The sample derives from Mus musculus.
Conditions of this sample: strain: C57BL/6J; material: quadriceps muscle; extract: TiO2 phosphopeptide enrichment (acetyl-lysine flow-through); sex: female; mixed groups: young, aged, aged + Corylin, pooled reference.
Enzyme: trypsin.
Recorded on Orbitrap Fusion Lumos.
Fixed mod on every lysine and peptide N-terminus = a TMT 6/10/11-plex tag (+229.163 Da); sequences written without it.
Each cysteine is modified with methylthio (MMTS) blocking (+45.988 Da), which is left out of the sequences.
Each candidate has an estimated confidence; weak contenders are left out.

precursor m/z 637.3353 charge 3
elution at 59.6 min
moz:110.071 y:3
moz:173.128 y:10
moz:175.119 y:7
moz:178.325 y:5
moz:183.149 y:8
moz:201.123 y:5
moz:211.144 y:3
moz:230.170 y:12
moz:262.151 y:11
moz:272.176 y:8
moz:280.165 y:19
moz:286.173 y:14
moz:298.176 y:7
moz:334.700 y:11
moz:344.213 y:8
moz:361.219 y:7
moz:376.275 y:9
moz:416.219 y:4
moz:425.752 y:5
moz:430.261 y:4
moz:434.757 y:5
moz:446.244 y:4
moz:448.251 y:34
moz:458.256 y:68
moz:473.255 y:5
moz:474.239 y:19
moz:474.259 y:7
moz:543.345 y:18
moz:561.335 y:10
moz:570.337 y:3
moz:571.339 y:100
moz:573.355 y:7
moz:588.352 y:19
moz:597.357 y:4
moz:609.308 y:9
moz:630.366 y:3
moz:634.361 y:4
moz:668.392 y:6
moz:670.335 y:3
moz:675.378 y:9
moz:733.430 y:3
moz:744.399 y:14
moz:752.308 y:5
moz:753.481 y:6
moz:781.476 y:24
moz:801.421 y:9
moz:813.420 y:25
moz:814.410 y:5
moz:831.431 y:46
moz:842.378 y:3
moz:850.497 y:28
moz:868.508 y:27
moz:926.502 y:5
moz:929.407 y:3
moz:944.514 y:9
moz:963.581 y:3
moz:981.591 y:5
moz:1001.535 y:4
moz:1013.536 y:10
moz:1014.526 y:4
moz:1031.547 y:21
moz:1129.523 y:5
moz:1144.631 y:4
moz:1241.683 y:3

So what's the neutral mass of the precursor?
1908.984 Da, which is the difference m/z − 1.00728 multiplied by 3.

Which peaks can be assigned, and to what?
173.13  int. IS-CO
175.12  y1
183.15  int. LP-CO
201.12  int. IS
211.14  int. LP
230.17  cleaved tag
262.15  y2
280.17  int. PIS-H2O
298.18  int. PIS
344.21  b1
361.22  y3
416.22  y8-H3PO4++
430.26  a2
448.25  y4
458.26  b2
543.35  a3
561.34  y5
571.34  b3
668.39  b4
670.34  y12++
675.38  y6
744.40  y7-H3PO4
753.48  a5
781.48  b5
831.43  y8-H3PO4
842.38  y7
850.50  b6-H2O
868.51  b6
929.41  y8
944.51  y9-H3PO4
963.58  b7-H2O
981.59  b7
1031.55  y10-H3PO4
1129.52  y10
1144.63  y11-H3PO4
1241.68  y12-H3PO4

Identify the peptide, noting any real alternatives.
NNLPISISS[+79.9663]NISVSR, secure, 99%

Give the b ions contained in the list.
b1, b2, b3, b4, b5, b6 and b7.

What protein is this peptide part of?
Titin (Ttn, A2ASS6), residues 34959 to 34973.

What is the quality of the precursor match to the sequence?
With a calculated m/z of 637.3364, the error comes to -1.7 ppm.